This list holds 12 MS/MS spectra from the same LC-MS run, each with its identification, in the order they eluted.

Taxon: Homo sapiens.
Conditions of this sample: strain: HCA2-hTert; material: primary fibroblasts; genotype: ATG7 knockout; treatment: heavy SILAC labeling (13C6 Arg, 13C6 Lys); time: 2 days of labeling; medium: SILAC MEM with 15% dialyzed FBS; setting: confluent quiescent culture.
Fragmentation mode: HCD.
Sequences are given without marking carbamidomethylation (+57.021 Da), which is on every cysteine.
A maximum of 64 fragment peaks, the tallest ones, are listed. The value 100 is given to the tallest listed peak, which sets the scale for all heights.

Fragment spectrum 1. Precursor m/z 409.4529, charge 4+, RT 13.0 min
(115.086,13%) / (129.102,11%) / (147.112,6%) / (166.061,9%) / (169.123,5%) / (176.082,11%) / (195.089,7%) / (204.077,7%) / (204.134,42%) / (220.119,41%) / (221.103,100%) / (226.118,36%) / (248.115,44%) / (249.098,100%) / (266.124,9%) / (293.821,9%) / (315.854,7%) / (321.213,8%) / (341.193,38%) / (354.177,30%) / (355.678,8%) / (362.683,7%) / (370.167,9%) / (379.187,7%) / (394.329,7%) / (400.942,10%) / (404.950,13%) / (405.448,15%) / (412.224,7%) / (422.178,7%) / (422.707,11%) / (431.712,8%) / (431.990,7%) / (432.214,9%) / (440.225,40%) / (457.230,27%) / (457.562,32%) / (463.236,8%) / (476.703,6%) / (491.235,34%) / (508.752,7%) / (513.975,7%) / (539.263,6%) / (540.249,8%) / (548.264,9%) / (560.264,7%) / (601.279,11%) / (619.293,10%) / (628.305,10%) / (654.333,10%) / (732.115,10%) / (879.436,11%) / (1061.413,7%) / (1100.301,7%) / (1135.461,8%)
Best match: QHPQQHPQNQAHGK
Certainty: almost certain, 99%
Next best: none found
Formula: C68H103N27O21
Error: +0.2 ppm
Protein: Cytoskeleton-associated protein 4 (CKAP4, Q07065)
Precursor neutral mass: 1633.782 Da
Annotated peaks:
- b(2)-NH3, 249.098
- b(2)-H2O, 248.115
- y(2), 204.134
- y(8)++, 440.225
- y(3), 341.193
- internal-PQ, 226.118
- b(4), 491.235
- y(12)+++ M+1, 457.562
- internal-PQQ, 354.177
- y(12)+++, 457.230
- precursor-H2O++++, 404.950
- y(8), 879.436
- b(5)-H2O, 601.279
- y(1)-H2O, 129.102
- b(5), 619.293
- y(6), 654.333
- y(11)-NH3++, 628.305
- b(6)-NH3++, 370.167
- b(2), 266.124
- b(9)++, 548.264
- y(8)+++, 293.821
- b(11)+++, 432.214
- y(8)-NH3++, 431.712
- y(4), 412.224
- internal-HG, 195.089
- y(9)++, 508.752
- b(9)-H2O++, 539.263
- y(1), 147.112

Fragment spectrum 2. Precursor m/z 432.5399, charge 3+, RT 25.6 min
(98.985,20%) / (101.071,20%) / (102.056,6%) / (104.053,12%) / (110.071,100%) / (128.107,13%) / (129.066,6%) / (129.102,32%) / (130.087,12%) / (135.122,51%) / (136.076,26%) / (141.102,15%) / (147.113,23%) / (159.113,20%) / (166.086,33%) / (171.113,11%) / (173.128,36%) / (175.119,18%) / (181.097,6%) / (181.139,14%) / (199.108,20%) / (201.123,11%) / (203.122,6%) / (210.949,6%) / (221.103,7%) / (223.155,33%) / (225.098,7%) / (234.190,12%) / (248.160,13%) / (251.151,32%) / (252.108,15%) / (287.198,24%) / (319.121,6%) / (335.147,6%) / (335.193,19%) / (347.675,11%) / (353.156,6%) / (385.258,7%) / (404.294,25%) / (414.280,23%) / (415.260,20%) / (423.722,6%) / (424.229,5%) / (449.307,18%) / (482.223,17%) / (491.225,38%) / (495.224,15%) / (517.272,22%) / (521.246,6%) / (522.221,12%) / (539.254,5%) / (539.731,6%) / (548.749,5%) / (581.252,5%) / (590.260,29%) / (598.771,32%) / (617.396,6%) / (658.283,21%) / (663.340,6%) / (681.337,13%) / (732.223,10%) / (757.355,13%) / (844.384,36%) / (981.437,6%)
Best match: VTNHSVYCSTK
Certainty: almost certain, 99%
Next best: none found
Formula: C54H86N16O19S
Error: +0.2 ppm
Protein: L-xylulose reductase (DCXR, Q7Z4W1)
Precursor neutral mass: 1294.598 Da
Annotated peaks:
- Imm-H, 110.071
- y(8)++, 491.225
- y(7), 844.384
- a(2), 173.128
- y(10)++, 598.771
- y(1)-H2O, 129.102
- y(10)-NH3++, 590.260
- Imm-Y, 136.076
- y(1), 147.113
- y(5), 658.283
- y(3), 335.193
- y(8)-H2O++, 482.223
- y(4), 495.224
- internal-NH, 252.108
- y(2), 248.160
- y(6), 757.355
- y(1)-NH3, 130.087
- b(2), 201.123
- internal-HS, 225.098
- internal-TNH, 353.156
- b(5)-H2O, 521.246
- y(9)-NH3++, 539.731
- y(8), 981.437
- internal-TNH-H2O, 335.147
- b(5), 539.254

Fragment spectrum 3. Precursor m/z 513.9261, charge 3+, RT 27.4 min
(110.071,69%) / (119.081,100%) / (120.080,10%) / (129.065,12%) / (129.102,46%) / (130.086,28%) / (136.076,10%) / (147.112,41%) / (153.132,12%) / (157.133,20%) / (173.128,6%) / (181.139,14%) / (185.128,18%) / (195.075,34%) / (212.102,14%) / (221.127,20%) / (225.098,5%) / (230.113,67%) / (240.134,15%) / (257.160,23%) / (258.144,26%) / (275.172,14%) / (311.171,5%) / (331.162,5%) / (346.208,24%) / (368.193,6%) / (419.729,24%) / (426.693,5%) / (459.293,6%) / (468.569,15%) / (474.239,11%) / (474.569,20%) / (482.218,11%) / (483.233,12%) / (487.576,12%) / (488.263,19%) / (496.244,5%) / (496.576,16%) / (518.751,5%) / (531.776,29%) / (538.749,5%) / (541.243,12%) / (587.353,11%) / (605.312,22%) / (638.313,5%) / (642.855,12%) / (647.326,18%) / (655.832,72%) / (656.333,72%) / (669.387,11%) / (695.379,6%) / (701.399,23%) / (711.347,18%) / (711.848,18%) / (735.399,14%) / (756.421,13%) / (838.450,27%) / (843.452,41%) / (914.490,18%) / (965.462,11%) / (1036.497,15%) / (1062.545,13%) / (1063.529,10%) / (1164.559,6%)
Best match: TQTFSHHNQLAQK
Certainty: almost certain, 99%
Next best: none found
Formula: C66H102N22O21
Error: -1.6 ppm
Protein: Nuclear migration protein nudC (NUDC, Q9Y266)
Precursor neutral mass: 1538.756 Da
Annotated peaks:
- y(11)++ M+1, 656.333
- y(11)++, 655.832
- Imm-H, 110.071
- b(2), 230.113
- y(1)-H2O, 129.102
- y(1), 147.112
- y(9)++, 531.776
- y(1)-NH3, 130.086
- y(7), 838.450
- y(2)-NH3, 258.144
- y(7)++, 419.729
- y(3), 346.208
- y(6), 701.399
- y(2)-H2O, 257.160
- y(10)++, 605.312
- internal-LA-CO, 157.133
- y(8)++, 488.263
- y(12)-NH3++ M+1, 711.848
- internal-LA, 185.128
- y(11)-NH3++, 647.326
- y(12)-NH3++, 711.347
- y(2), 275.172
- b(2)-H2O, 212.102
- y(9), 1062.545
- b(9)++, 541.243
- y(5), 587.353
- Imm-F, 120.080
- y(4), 459.293
- internal-SH, 225.098
- b(3), 331.162

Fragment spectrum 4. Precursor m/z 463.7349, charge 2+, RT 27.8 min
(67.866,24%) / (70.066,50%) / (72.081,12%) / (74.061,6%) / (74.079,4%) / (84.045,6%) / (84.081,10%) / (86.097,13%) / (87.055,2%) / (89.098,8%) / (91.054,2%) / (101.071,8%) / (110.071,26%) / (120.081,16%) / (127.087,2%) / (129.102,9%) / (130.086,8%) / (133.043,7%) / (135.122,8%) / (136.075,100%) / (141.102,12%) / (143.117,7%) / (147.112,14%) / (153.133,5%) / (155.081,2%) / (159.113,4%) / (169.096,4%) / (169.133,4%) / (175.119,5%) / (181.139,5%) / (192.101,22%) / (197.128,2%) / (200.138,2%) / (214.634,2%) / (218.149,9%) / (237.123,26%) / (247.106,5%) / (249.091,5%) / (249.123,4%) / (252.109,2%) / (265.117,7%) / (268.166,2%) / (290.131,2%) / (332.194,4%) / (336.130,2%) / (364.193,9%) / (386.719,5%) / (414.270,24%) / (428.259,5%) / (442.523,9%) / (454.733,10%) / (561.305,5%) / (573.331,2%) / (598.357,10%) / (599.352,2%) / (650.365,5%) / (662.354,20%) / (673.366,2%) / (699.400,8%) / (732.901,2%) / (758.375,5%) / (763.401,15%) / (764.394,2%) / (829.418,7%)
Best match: YTTM(+15.99)PVAK
Certainty: almost certain, 99%
Next best: none found
Formula: C41H67N9O13S
Error: -2.9 ppm
Protein: Eukaryotic translation initiation factor 3 subunit L (EIF3L, Q9Y262)
Precursor neutral mass: 925.455 Da
Annotated peaks:
- Imm-Y, 136.075
- Imm-P, 70.066
- a(2), 237.123
- y(4), 414.270
- y(6), 662.354
- y(7), 763.401
- y(1), 147.112
- Imm-V, 72.081
- y(6)-CH4SO, 598.357
- precursor-H2O++, 454.733
- Imm-K-NH3, 84.081
- y(1)-H2O, 129.102
- y(2), 218.149
- y(7)-CH4SO, 699.400
- y(1)-NH3, 130.086
- b(2), 265.117
- Imm-T, 74.061
- internal-TM(+15.99), 249.091
- y(5), 561.305
- b(2)-H2O, 247.106
- internal-PV-CO, 169.133
- y(2)-H2O, 200.138
- internal-PV, 197.128
- internal-PVA, 268.166

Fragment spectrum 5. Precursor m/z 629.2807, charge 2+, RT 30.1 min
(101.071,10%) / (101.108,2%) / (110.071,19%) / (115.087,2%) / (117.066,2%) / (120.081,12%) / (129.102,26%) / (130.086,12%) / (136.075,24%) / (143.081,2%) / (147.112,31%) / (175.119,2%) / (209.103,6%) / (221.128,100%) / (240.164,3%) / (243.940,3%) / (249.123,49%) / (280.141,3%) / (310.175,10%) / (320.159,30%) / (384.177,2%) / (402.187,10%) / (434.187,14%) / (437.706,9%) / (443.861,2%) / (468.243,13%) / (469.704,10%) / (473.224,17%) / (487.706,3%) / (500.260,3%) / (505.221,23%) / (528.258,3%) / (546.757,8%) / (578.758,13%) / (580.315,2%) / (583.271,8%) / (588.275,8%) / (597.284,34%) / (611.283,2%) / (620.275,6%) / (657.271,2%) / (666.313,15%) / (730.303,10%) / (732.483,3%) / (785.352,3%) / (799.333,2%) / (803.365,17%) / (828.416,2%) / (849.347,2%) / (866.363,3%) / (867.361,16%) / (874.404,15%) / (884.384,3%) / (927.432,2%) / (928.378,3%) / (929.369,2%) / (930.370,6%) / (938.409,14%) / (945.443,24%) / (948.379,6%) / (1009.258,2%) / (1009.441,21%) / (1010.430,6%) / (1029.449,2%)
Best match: TFAAHM(+15.99)DGTYK
Certainty: almost certain, 99%
Next best: none found
Formula: C55H80N14O18S
Error: -2.2 ppm
Protein: Transmembrane emp24 domain-containing protein 2 (TMED2, Q15363)
Precursor neutral mass: 1256.547 Da
Annotated peaks:
- a(2), 221.128
- b(2), 249.123
- precursor-CH4SO++, 597.284
- y(1), 147.112
- b(3), 320.159
- y(1)-H2O, 129.102
- y(9)-CH4SO, 945.443
- Imm-Y, 136.075
- y(9)++, 505.221
- y(9), 1009.441
- Imm-H, 110.071
- y(9)-CH4SO++, 473.224
- y(7)-CH4SO, 803.365
- y(7), 867.361
- y(8)-CH4SO, 874.404
- y(8), 938.409
- y(7)++, 434.187
- y(4), 468.243
- y(10)++, 578.758
- Imm-F, 120.081
- y(1)-NH3, 130.086
- y(8)++, 469.704
- y(2), 310.175
- y(7)-CH4SO++, 402.187
- y(6), 730.303
- y(8)-CH4SO++, 437.706
- y(5), 583.271
- y(10)-CH4SO++, 546.757
- b(9), 948.379
- internal-AH, 209.103
- precursor-H2O++, 620.275
- b(9)-H2O, 930.370
- a(5), 500.260
- b(5), 528.258
- internal-AAH, 280.141
- b(9)-CH4SO, 884.384
- Imm-K, 101.108
- y(7)-H2O, 849.347
- internal-AA-CO, 115.087
- b(6)-H2O, 657.271
- internal-AA, 143.081

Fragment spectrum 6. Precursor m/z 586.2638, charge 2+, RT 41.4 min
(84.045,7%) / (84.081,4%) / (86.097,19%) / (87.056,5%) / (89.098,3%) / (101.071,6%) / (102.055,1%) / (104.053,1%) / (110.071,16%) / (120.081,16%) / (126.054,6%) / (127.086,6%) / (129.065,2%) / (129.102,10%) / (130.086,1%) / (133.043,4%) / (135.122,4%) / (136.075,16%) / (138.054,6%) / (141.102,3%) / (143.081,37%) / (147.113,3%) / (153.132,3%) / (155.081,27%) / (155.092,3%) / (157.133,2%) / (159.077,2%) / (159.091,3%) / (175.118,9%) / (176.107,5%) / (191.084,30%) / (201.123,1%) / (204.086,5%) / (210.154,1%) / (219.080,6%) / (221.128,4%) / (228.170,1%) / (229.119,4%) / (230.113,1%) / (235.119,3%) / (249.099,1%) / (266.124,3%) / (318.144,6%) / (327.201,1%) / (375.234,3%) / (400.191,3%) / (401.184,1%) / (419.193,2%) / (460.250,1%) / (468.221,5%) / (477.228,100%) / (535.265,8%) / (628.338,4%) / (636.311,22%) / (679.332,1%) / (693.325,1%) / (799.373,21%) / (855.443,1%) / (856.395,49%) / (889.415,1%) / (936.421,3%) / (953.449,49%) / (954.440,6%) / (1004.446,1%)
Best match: SMPGYTCSIR
Certainty: almost certain, 99%
Next best: none found
Formula: C48H78N14O16S2
Error: -2.7 ppm
Protein: Twinfilin-1 (TWF1, Q12792)
Precursor neutral mass: 1170.513 Da
Annotated peaks:
- y(8)++, 477.228
- y(8), 953.449
- y(7), 856.395
- a(2), 191.084
- internal-PG, 155.081
- y(5), 636.311
- y(6), 799.373
- Imm-L/I, 86.097
- Imm-Y, 136.075
- y(1), 175.118
- y(4), 535.265
- internal-PG-CO, 127.086
- internal-PGY, 318.144
- b(2), 219.080
- y(8)-H2O++, 468.221
- Imm-C(cam), 133.043
- y(3), 375.234
- y(6)++, 400.191
- y(8)-NH3, 936.421
- internal-PGYT, 419.193
- Imm-M, 104.053
- internal-SI, 201.123

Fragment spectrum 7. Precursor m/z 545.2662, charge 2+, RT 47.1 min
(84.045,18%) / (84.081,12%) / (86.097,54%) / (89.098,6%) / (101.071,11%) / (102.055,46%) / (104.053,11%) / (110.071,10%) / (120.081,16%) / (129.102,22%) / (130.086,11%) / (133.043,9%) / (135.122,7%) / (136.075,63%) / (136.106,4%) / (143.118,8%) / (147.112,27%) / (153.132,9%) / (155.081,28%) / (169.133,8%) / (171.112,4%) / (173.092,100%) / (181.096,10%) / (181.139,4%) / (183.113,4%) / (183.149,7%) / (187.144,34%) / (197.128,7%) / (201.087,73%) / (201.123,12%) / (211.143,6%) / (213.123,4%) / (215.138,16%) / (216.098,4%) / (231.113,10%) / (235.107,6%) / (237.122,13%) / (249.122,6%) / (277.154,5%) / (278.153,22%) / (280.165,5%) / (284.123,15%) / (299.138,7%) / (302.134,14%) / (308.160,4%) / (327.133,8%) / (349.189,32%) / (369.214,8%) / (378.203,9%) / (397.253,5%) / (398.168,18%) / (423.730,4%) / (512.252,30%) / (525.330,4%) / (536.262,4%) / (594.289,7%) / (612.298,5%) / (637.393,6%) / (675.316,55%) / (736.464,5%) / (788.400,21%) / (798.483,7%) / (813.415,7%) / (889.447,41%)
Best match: AETLYYAMK
Certainty: almost certain, 99%
Next best: none found
Formula: C50H76N10O15S
Error: -3.1 ppm
Protein: Annexin A5 (ANXA5, P08758)
Precursor neutral mass: 1088.518 Da
Annotated peaks:
- a(2), 173.092
- b(2), 201.087
- Imm-Y, 136.075
- y(5), 675.316
- Imm-L/I, 86.097
- Imm-E, 102.055
- y(7), 889.447
- internal-TL-CO, 187.144
- y(3), 349.189
- y(4), 512.252
- y(1), 147.112
- y(2), 278.153
- y(1)-H2O, 129.102
- y(6), 788.400
- Imm-E-H2O, 84.045
- internal-YYA, 398.168
- internal-TL, 215.138
- b(3)-H2O, 284.123
- b(3), 302.134
- Imm-K-NH3, 84.081
- y(1)-NH3, 130.086
- Imm-M, 104.053
- internal-TLY, 378.203
- internal-YY, 327.133
- internal-YY-CO, 299.138
- internal-TL-H2O, 197.128
- internal-YA, 235.107
- internal-LY, 277.154
- precursor-H2O++, 536.262

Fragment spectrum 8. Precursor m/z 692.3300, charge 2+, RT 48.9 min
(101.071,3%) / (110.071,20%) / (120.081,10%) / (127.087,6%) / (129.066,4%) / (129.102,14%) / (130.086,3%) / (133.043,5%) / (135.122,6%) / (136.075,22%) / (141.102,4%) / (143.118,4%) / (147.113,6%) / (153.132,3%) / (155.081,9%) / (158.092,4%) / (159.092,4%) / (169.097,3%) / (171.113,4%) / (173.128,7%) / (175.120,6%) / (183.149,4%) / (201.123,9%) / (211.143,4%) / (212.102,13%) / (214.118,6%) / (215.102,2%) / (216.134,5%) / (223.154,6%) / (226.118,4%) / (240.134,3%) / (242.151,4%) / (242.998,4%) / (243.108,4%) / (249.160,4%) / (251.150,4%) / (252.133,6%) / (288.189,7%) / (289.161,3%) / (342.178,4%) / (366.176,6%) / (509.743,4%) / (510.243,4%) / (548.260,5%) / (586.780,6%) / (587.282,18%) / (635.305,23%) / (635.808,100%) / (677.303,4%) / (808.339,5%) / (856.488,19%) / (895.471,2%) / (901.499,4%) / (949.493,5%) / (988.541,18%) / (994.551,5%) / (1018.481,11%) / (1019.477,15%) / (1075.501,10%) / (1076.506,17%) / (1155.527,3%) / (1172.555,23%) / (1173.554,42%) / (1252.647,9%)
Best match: GGPPGPLMEQMGGR
Certainty: almost certain, 99%
Next best: none found
Formula: C57H94N18O18S2
Error: +1.4 ppm
Protein: RNA-binding protein EWS (EWSR1, Q01844)
Precursor neutral mass: 1382.645 Da
Annotated peaks:
- y(12)++, 635.305
- y(11), 1172.555
- b(3), 212.102
- y(9), 1018.481
- y(10), 1075.501
- y(11)++, 586.780
- internal-GPP, 252.133
- y(1), 175.120
- b(5), 366.176
- y(7), 808.339
- y(5), 548.260
- y(9)++ M+1, 510.243
- y(9)++, 509.743
- y(1)-NH3, 158.092
- y(6), 677.303
- y(3), 289.161
- Imm-Q, 101.071
- y(11)-NH3, 1155.527

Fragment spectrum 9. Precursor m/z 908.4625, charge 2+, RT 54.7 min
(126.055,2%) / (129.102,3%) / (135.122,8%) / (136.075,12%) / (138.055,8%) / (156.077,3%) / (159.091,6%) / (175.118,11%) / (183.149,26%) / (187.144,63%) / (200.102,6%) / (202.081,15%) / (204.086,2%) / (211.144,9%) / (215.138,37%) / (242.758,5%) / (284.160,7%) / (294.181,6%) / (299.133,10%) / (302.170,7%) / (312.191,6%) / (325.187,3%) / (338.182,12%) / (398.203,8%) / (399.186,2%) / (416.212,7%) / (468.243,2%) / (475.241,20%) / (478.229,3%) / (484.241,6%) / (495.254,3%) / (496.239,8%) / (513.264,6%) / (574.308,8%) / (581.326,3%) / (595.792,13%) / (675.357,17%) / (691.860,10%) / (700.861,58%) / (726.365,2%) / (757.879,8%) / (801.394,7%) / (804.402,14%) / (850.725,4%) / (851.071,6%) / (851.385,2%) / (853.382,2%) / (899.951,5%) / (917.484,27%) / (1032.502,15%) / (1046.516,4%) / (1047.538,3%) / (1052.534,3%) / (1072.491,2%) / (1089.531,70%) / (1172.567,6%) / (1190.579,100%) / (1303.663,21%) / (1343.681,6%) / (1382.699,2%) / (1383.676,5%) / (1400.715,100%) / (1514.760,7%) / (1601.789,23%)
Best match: TISNPITGDLETVHYR
Certainty: almost certain, 99%
Next best: none found
Formula: C79H126N22O27
Error: -3.2 ppm
Protein: Prolyl 4-hydroxylase subunit alpha-1 (P4HA1, P13674)
Precursor neutral mass: 1814.910 Da
Annotated peaks:
- y(12), 1400.715
- y(10), 1190.579
- y(9), 1089.531
- a(2), 187.144
- y(12)++, 700.861
- b(2), 215.138
- y(7), 917.484
- internal-PI-CO, 183.149
- y(14), 1601.789
- y(11), 1303.663
- y(3), 475.241
- y(5), 675.357
- y(8), 1032.502
- internal-SN, 202.081
- y(6), 804.402
- y(10)++, 595.792
- Imm-Y, 136.075
- y(2), 338.182
- y(1), 175.118
- y(12)-H2O++, 691.860
- internal-SNP, 299.133
- internal-PI, 211.144
- b(4)-H2O, 398.203
- y(13)++, 757.879
- b(5)-NH3, 496.239
- y(4), 574.308
- b(3), 302.170
- b(4), 416.212
- y(14)++, 801.394
- b(3)-H2O, 284.160
- y(13), 1514.760
- b(5), 513.264
- y(10)-H2O, 1172.567
- internal-PIT, 312.191
- internal-PIT-H2O, 294.181
- internal-PITGD, 484.241
- precursor-NH3++, 899.951
- y(12)-NH3, 1383.676
- b(5)-H2O, 495.254
- internal-NPI, 325.187
- y(12)-H2O, 1382.699
- b(4)-NH3, 399.186

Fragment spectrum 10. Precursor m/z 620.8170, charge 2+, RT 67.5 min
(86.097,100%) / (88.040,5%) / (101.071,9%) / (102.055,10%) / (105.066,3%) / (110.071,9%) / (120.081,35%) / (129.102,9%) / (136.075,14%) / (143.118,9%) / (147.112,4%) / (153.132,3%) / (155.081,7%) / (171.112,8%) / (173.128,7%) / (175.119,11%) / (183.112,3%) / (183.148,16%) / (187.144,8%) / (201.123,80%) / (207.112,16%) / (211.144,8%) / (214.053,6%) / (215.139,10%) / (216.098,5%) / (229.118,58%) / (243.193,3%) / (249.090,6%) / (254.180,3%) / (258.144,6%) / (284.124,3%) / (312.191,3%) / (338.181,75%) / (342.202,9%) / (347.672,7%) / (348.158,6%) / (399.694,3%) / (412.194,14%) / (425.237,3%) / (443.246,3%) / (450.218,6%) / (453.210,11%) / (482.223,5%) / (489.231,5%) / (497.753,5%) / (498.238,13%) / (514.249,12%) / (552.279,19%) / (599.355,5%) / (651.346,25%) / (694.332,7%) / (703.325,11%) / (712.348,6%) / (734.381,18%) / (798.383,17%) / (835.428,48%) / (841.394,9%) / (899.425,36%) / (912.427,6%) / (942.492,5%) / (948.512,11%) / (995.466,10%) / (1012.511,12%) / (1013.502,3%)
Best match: DLLTM(+15.99)VVDYR
Certainty: almost certain, 99%
Next best: none found
Formula: C54H89N13O18S
Error: +2.0 ppm
Protein: Astrocytic phosphoprotein PEA-15 (PEA15, Q15121)
Precursor neutral mass: 1239.619 Da
Annotated peaks:
- Imm-L/I, 86.097
- a(2), 201.123
- y(2), 338.181
- b(2), 229.118
- y(7)-CH4SO, 835.428
- y(7), 899.425
- y(5), 651.346
- y(4), 552.279
- y(6)-CH4SO, 734.381
- y(6), 798.383
- Imm-Y, 136.075
- y(8), 1012.511
- y(1), 175.119
- y(3), 453.210
- y(8)-CH4SO, 948.512
- internal-LT, 215.139
- b(3), 342.202
- internal-LT-CO, 187.144
- internal-TM(+15.99), 249.090
- internal-TM(+15.99)V, 348.158
- y(7)++, 450.218
- y(8)-H2O++, 497.753
- a(1), 88.040
- b(4)-H2O, 425.237
- y(6)++, 399.694
- b(4), 443.246

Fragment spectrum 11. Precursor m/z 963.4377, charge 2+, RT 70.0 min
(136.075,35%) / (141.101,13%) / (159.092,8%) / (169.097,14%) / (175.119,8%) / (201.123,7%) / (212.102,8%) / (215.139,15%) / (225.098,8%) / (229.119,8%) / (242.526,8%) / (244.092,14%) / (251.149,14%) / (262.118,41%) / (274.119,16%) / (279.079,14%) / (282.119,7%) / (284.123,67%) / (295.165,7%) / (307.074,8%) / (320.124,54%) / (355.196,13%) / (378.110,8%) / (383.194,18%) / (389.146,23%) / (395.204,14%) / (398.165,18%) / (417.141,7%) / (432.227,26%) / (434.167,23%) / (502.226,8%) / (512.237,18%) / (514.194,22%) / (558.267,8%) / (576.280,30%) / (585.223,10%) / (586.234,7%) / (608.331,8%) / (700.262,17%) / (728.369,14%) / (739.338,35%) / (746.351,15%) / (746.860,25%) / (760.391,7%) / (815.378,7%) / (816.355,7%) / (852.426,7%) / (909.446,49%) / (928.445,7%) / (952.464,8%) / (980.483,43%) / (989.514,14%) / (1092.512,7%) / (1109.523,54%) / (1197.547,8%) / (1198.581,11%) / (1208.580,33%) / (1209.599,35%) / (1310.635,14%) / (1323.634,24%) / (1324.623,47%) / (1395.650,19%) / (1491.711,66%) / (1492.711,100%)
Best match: DGFNPADVEAGLYGSHLY at M+1
Certainty: highly likely, 90%
Next best: none found
Formula: C87H121N21O29
Protein: Methanethiol oxidase (SELENBP1, Q13228)
Precursor neutral mass: 1924.861 Da (M+1 peak)
Annotated peaks:
- y(14) M+1, 1492.711
- internal-PAD, 284.123
- y(14), 1491.711
- b(3), 320.124
- y(10), 1109.523
- y(8), 909.446
- y(9), 980.483
- internal-FN, 262.118
- Imm-Y, 136.075
- y(6), 739.338
- y(11), 1208.580
- y(5), 576.280
- y(3), 432.227
- y(12), 1323.634
- b(4), 434.167
- b(5)-NH3, 514.194
- internal-PADV, 383.194
- internal-NPAD, 398.165
- internal-PADVE, 512.237
- b(7)-NH3, 700.262
- y(14)++, 746.351
- internal-PA, 169.097
- internal-HL, 251.149
- internal-GSHL, 395.204
- internal-PA-CO, 141.101
- b(6)-NH3, 585.223
- internal-NP, 212.102
- internal-VE, 229.119
- internal-SH, 225.098
- y(5)-H2O, 558.267
- b(4)-NH3, 417.141
- internal-VE-CO, 201.123
- internal-GSH, 282.119
- y(7), 852.426
- b(8), 816.355
- y(2), 295.165

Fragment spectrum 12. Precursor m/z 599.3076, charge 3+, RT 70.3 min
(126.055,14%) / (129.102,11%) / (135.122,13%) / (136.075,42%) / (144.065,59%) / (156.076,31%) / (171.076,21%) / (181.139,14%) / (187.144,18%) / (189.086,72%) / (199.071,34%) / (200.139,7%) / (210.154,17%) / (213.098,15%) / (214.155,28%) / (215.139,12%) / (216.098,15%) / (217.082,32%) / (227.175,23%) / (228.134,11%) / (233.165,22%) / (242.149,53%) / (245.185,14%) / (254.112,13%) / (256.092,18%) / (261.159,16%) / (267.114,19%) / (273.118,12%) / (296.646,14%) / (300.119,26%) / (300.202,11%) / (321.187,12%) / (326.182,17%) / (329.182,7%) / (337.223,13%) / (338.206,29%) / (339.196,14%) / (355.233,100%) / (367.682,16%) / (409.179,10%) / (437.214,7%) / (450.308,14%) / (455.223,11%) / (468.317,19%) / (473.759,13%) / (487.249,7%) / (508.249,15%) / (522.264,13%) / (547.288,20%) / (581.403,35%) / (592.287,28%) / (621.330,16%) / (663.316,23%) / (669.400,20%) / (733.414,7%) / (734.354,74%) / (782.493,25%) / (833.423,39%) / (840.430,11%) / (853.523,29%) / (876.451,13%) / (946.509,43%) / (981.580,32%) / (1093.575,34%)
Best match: DTTGTNLFLVAAHEIGH
Certainty: almost certain, 99%
Next best: none found
Formula: C79H122N22O26
Error: +6.1 ppm
Protein: Stromelysin-1 (MMP3, P08254)
Precursor neutral mass: 1794.901 Da
Annotated peaks:
- internal-LVAA, 355.233
- y(7), 734.354
- a(2), 189.086
- internal-VAA, 242.149
- y(9), 946.509
- y(8), 833.423
- b(2)-H2O, 199.071
- y(10), 1093.575
- b(2), 217.082
- y(1), 156.076
- y(5), 592.287
- b(3)-H2O, 300.119
- y(6), 663.316
- y(10)++, 547.288
- y(3), 326.182
- y(7)++, 367.682
- y(2), 213.098
- y(5)++, 296.646
- y(9)++, 473.759
- internal-GTN, 273.118
- y(4), 455.223
- internal-AAHE, 409.179
- y(4)-H2O, 437.214
- internal-TNL, 329.182